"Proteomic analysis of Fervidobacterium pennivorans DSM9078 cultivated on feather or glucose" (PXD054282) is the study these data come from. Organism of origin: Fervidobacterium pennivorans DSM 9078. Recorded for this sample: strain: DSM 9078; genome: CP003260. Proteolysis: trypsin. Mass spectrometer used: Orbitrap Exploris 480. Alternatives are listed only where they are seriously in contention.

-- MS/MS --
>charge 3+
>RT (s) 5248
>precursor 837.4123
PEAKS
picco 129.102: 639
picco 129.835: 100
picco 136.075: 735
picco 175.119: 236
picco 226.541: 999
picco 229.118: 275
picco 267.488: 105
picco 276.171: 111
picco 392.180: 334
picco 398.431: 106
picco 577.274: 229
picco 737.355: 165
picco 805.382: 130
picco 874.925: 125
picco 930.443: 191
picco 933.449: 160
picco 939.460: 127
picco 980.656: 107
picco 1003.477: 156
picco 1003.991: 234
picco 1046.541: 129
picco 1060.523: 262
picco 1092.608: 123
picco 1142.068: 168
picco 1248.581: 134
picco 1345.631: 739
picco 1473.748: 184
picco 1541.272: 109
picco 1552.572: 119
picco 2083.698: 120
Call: IDYIEQAGFKPSDLENITWDR (confident)
PTMs: none
Source protein: ABC-type sugar transport system, periplasmic component (Ferpe_1216, H9UCR1)
Organism: Fervidobacterium pennivorans
Neutral mass: 2509.215 Da
Annotated peaks: 136.08 -> Y immonium; 175.12 -> y1; 229.12 -> b2; 276.17 -> internal FK; 392.18 -> b3; 577.27 -> y4; 874.93 -> y15^2; 930.44 -> y16-NH3^2; 933.45 -> y7; 1003.48 -> y17^2; 1046.54 -> y8; 1248.58 -> y10; 1345.63 -> y11; 1473.75 -> y12